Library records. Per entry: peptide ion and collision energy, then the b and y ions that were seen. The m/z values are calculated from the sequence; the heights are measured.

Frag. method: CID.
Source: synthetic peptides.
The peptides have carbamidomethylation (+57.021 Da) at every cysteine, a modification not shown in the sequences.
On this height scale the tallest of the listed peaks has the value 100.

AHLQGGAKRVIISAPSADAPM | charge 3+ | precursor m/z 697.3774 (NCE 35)
247.111: 100 y2; 886.992: 40 b18++

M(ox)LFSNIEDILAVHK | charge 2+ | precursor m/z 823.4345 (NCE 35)
795.472: 100 y7; 924.515: 56 y8; 1238.674: 51 y11;
693.375: 40 y12++; 1385.742: 37 y12; 680.445: 31 y6;
722.354: 28 b6; 408.195: 26 b3; 1037.599: 26 y9;
454.277: 25 y4; 1151.642: 25 y10; 750.382: 24 b13++;
567.361: 21 y5; 966.424: 21 b8; 1362.697: 21 b12;
519.303: 16 y9++; 1192.592: 16 b10; 284.172: 15 y2;
1079.508: 15 b9; 749.917: 13 y13++; 1263.629: 9 b11;
383.240: 7 y3; 609.270: 7 b5; 261.127: 6 b2;
576.325: 6 y10++; 619.841: 6 y11++; 851.397: 6 b7;
1499.756: 6 b13; 495.227: 4 b4; 398.240: 3 y7++;
1498.826: 3 y13

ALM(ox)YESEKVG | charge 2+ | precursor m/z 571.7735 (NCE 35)
534.258: 100 b9++; 484.723: 65 b8++; 968.439: 63 b8;
479.713: 28 y8++; 811.383: 27 y7; 840.344: 19 b7;
624.270: 18 b5; 519.277: 15 y5; 958.419: 13 y8;
332.164: 8 b3; 648.320: 8 y6; 303.203: 7 y3;
175.108: 5 y2; 432.245: 5 y4; 536.255: 5 y9++;
711.302: 4 b6; 185.128: 3 b2; 495.227: 3 b4

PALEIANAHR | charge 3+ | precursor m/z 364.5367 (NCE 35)
497.258: 100 y4; 497.775: 80 y9++; 462.257: 69 y8++;
524.308: 64 b5; 383.215: 49 y3; 341.193: 43 y6++;
411.224: 36 b4; 249.133: 33 y4++; 284.651: 31 y5++;
312.178: 28 y2; 169.097: 23 b2; 568.295: 20 y5;
405.714: 19 y7++; 595.345: 19 b6; 175.119: 13 y1;
282.181: 12 b3; 192.111: 11 y3++; 156.593: 9 y2++;
459.246: 9 b9++; 681.379: 7 y6; 709.388: 3 b7;
810.422: 1 y7

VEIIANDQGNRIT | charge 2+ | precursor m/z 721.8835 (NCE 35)
605.812: 100 b11++; 662.354: 51 b12++; 988.481: 23 y9;
917.444: 16 y8; 607.828: 12 y11++; 1210.617: 12 b11;
342.202: 8 b3; 560.315: 8 y5; 1101.565: 8 y10;
526.324: 6 b5; 640.366: 6 b6; 688.374: 6 y6;
803.401: 6 y7; 229.118: 5 b2; 389.251: 5 y3;
455.286: 5 b4; 755.393: 4 b7; 883.452: 4 b8;
1054.516: 4 b10; 503.294: 2 y4; 672.349: 2 y12++;
940.473: 2 b9; 1214.649: 2 y11; 233.150: 1 y2;
551.286: 1 y10++

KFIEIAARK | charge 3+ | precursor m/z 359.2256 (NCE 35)
474.287: 100 y8++; 445.288: 55 y4; 279.690: 53 y5++;
374.251: 37 y3; 400.753: 26 y7++; 518.297: 22 b4;
223.148: 20 y4++; 465.282: 10 b8++; 631.381: 8 b5;
558.372: 7 y5; 344.211: 6 y6++; 687.415: 6 y6;
259.652: 5 b4++; 187.629: 4 y3++; 303.214: 4 y2;
147.113: 3 y1; 389.255: 3 b3; 276.171: 1 b2;
316.194: 1 b5++; 387.231: 1 b7++

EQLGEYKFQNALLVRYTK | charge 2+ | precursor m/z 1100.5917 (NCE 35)
1027.539: 100 b17++; 1036.070: 97 y17++; 1352.769: 71 y11;
972.041: 39 y16++; 963.599: 34 y8; 1205.700: 32 y10;
567.325: 31 y4; 822.467: 31 y13++; 977.015: 31 b16++;
915.499: 29 y15++; 779.477: 28 y6; 1077.641: 28 y9;
1480.863: 25 y12; 892.561: 20 y7; 1643.927: 20 y13;
666.393: 18 y5; 1633.858: 13 b14; 886.988: 11 y14++;
895.483: 11 b15++; 539.324: 8 y9++; 995.483: 8 b8;
1421.706: 8 b12; 1829.991: 8 y15; 720.320: 6 b6;
848.415: 6 b7; 1534.790: 6 b13; 411.224: 5 y3;
1123.542: 5 b9; 1237.585: 5 b10; 740.935: 4 y12++;
557.257: 3 b5; 676.888: 3 y11++; 1308.622: 3 b11;
1772.969: 3 y14; 603.354: 2 y10++; 1789.960: 2 b15;
1943.075: 2 y16

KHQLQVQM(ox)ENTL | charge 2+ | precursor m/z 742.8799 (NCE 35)
734.431: 100 b6; 677.333: 89 b11++; 626.809: 54 b10++;
862.489: 23 b7; 635.362: 17 b5; 1009.525: 12 b8;
1138.567: 12 b9; 507.304: 11 b4; 623.271: 11 y5;
850.398: 11 y7; 978.456: 9 y8; 1091.540: 7 y9;
1219.599: 7 y10; 569.787: 6 b9++; 266.161: 5 b2;
394.220: 5 b3; 751.329: 5 y6; 505.266: 3 b8++;
1252.610: 3 b10; 476.235: 2 y4; 347.193: 1 y3

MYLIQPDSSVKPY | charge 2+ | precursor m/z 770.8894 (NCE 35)
892.441: 100 y8; 1262.645: 32 b11; 408.195: 31 b3;
1020.500: 31 y9; 649.338: 25 b5; 1134.550: 24 b10;
680.361: 23 y6; 279.134: 17 y2; 1133.584: 17 y10;
521.279: 15 b4; 407.229: 12 y3; 295.111: 10 b2;
1246.668: 8 y11; 861.417: 6 b7; 623.838: 5 y11++;
593.329: 3 y5; 705.369: 2 y12++; 795.388: 2 y7;
948.450: 2 b8; 1035.482: 2 b9; 506.297: 1 y4;
567.295: 1 y10++; 746.391: 1 b6

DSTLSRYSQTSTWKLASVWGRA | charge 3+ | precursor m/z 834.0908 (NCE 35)
859.478: 100 y8; 746.394: 88 y7; 795.923: 83 y14++;
675.357: 52 y6; 987.573: 36 y9; 877.939: 26 b15++;
913.458: 24 b16++; 489.257: 20 y4; 1038.485: 20 b9;
1327.612: 20 b12; 1513.692: 18 b13; 588.325: 16 y5;
1139.533: 14 b10; 821.397: 13 b14++; 731.894: 12 y13++;
1099.547: 11 b19++; 1173.653: 11 y10; 637.854: 10 y11++;
681.370: 10 y12++; 757.350: 10 b13++; 910.427: 10 b8;
1226.565: 10 b11; 660.331: 9 b6; 823.394: 9 b7;
1042.537: 9 y18++; 494.290: 8 y9++; 587.330: 8 y10++;
956.974: 8 b17++; 1006.508: 8 b18++; 1149.603: 8 y20++;
570.270: 6 b10++; 920.971: 6 y16++; 999.021: 6 y17++;
1099.079: 6 y19++; 664.310: 5 b12++; 1128.058: 5 b20++;
1274.700: 5 y11; 303.178: 3 y3; 455.717: 3 b8++;
519.746: 3 b9++; 613.786: 3 b11++; 839.439: 3 y15++;
338.182: 2 y6++; 373.701: 2 y7++; 412.201: 2 b7++;
417.198: 2 b4; 430.243: 2 y8++; 504.230: 2 b5;
1206.109: 2 b21++; 1361.732: 2 y12; 304.114: 1 b3;
330.669: 1 b6++; 1641.787: 1 b14

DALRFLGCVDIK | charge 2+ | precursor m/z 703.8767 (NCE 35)
1147.556: 100 b10; 646.363: 53 y11++; 260.197: 21 y2;
1260.641: 19 b11; 1032.530: 15 b9; 691.344: 12 y6;
716.409: 12 b6; 933.461: 9 b8; 603.325: 6 b5;
630.824: 6 b11++; 773.430: 6 b7; 375.224: 5 y3;
456.257: 5 b4; 574.282: 5 b10++; 610.845: 5 y10++;
951.497: 5 y8; 634.323: 4 y5; 804.428: 4 y7;
467.234: 3 b8++; 474.292: 3 y4; 516.768: 3 b9++;
554.303: 2 y9++; 300.155: 1 b3; 402.718: 1 y7++;
476.252: 1 y8++; 1107.598: 1 y9

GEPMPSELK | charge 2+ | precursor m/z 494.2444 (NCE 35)
401.212: 100 y7++; 801.417: 15 y7; 187.071: 4 b2;
573.324: 4 y5; 415.165: 2 b4

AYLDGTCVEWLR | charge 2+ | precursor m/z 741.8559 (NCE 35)
624.806: 100 y10++; 1135.520: 77 y9; 862.424: 66 y6;
603.325: 65 y4; 1020.493: 62 y8; 474.282: 58 y3;
1009.430: 28 b9; 702.393: 25 y5; 880.387: 21 b8;
235.108: 20 b2; 463.219: 18 b4; 963.472: 18 y7;
1248.604: 17 y10; 288.203: 15 y2; 621.288: 15 b6;
1308.593: 15 b11; 1195.509: 14 b10; 348.192: 13 b3;
706.337: 8 y11++; 781.319: 7 b7; 520.240: 4 b5;
568.264: 3 y9++